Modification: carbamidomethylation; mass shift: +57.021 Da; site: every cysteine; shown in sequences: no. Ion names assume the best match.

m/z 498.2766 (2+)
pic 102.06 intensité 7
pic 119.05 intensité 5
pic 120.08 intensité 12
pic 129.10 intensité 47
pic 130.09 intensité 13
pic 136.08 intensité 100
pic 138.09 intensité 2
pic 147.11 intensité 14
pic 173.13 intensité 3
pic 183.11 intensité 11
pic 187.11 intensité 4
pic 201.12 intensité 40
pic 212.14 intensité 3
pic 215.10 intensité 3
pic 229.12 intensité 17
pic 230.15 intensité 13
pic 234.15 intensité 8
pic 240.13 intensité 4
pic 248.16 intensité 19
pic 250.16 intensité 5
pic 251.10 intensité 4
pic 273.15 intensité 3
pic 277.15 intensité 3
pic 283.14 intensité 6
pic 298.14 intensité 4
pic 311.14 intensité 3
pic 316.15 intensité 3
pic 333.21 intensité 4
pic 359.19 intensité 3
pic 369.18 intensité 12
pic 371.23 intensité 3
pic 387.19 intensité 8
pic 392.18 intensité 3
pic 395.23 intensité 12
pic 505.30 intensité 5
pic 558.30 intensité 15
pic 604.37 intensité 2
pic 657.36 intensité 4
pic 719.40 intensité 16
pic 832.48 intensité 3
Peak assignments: 147.11 = y1 +K; 234.15 = y2 +S; 333.21 = y3 +V; 505.30 = y5 +TA; 604.37 = y6 +V; 719.40 = y7 +D; 832.48 = y8 +L; 277.15 = b2 +YL; 392.18 = b3 +D; 129.10 = y1-H2O; 130.09 = y1-NH3; 298.14 = int(DVT-H2O); 316.15 = int(DVT); 359.19 = int(TAVS); 371.23 = int(VTAV); 387.19 = int(DVTA); 136.08 = Imm-Y
Leading candidate: YLDVTAVSK, 0.99
Elemental formula: C45H74N10O15; Theoretical neutral mass: 994.5335 Da; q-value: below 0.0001; Source protein: Large ribosomal subunit protein uL3 (rplC, A0A0B7H2S9); Protein positions: 103-111; Measured neutral mass: 994.539 Da; Residues whose order the peaks leave open: T5-A6

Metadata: Proteins were cut into peptides with trypsin. Instrument: Q Exactive.